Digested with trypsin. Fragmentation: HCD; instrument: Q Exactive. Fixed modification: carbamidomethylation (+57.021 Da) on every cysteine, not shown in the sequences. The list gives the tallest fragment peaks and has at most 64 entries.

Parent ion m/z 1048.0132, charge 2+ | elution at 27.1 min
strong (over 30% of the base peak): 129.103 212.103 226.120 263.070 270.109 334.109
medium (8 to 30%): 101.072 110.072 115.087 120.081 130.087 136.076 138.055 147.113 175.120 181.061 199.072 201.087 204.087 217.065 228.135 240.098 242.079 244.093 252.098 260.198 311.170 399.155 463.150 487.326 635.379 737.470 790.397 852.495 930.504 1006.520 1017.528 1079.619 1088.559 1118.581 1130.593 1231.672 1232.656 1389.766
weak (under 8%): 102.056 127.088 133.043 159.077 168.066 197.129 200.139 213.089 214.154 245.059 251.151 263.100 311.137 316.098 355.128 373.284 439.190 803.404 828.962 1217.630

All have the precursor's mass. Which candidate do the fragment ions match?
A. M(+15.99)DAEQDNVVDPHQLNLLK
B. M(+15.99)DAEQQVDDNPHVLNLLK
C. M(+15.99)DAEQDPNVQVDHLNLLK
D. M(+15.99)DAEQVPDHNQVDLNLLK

Choice C (M(+15.99)DAEQDPNVQVDHLNLLK).

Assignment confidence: near certain
Ions assigned: Imm-Q (101.07); Imm-E (102.06); Imm-H (110.07); y1-H2O (129.10); y1-NH3 (130.09); y1 (147.11); b2-CH4SO (199.07); b2-H2O (245.06); y2 (260.20); b2 (263.07); b3-CH4SO (270.11); int. PNV (311.17); b3-H2O (316.10); b3 (334.11); y3 (373.28); b4-CH4SO (399.16); b4 (463.15); y4 (487.33); y6 (737.47); y7 (852.50); y9 (1079.62)